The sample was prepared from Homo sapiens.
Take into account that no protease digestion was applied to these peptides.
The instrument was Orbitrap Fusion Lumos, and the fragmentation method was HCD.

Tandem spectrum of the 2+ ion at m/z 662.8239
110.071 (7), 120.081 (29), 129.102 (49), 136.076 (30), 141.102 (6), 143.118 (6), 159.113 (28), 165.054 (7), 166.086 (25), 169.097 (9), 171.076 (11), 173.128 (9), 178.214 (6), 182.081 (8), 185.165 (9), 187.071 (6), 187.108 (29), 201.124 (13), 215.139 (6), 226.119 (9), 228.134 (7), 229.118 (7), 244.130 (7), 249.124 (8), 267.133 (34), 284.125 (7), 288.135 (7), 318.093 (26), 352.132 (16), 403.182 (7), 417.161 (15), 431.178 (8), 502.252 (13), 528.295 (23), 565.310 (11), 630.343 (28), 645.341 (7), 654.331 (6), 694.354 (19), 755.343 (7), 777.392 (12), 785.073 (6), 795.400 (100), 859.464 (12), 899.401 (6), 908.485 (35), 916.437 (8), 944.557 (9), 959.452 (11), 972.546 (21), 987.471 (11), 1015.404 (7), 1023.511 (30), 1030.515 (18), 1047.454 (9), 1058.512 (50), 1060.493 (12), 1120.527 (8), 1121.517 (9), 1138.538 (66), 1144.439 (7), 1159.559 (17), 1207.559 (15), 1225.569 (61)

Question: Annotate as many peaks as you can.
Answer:
y1 +F	166.09
y2 +T	267.13
y5 +RAA	565.31
y6 +E	694.35
y7 +T	795.40
y8 +L	908.49
y9 +D	1023.51
y10 +D	1138.54
y11 +S	1225.57
b2 +VS	187.11
b4 +DD	417.16
b8	916.44
b9 +A	987.47
b10 +A	1058.51
b11 +T	1159.56
y2-H2O	249.12
y7-H2O	777.39
y10-H2O	1120.53
y10-NH3	1121.52
y11-H2O	1207.56
b2-H2O	169.10
b3-H2O	284.13
a2	159.11
a10	1030.52
int(DL-CO)	201.12
int(LT)	215.14
int(AAT-H2O)	226.12
int(DL)	229.12
int(AAT)	244.13
int(SDD)	318.09
int(SDDL)	431.18
imm. F	120.08

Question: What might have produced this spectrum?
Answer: VSDDLTERAATF
Confidence: 99%